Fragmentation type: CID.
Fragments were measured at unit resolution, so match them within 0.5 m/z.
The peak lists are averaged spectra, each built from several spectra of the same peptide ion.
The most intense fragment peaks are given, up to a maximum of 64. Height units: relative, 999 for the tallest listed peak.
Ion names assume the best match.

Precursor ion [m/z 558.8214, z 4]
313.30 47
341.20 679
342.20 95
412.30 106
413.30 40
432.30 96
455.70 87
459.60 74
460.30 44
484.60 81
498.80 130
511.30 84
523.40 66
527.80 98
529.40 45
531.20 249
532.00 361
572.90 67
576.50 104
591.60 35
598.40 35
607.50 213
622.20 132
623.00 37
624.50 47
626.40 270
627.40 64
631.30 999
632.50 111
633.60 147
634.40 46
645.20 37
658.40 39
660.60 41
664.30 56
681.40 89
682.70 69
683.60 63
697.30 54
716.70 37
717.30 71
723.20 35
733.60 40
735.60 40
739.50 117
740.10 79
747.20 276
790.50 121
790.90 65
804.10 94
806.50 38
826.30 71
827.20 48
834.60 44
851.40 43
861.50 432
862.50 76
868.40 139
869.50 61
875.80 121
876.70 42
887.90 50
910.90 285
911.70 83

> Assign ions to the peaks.
m/z 341.20: y3
m/z 412.30: y4
m/z 511.30: y5
m/z 626.40: y6
m/z 739.50: y7
m/z 868.40: y8
m/z 484.60: y9++
m/z 313.30: b4
m/z 460.30: b5
m/z 531.20: b6
m/z 455.70: b10++
m/z 633.60: b13++
m/z 804.10: b16++
m/z 861.50: b17++
m/z 432.30: a5
m/z 413.30: y4 M+1
m/z 627.40: y6 M+1
m/z 869.50: y8 M+1

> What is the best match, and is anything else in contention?
AAVAFAPGKPLEIVEIDVAPPK
How sure: confident

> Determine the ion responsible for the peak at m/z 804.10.
You are looking at b16++ at m/z 804.10, which corresponds to the first 16 residues (AAVAFAPGKPLEIVEI), charge 2+.

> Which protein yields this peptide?
S-(hydroxymethyl)glutathione dehydrogenase (frmA, P25437), residues 5 to 26.

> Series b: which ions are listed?
b4, b5, b6, b10, b13, b16 and b17.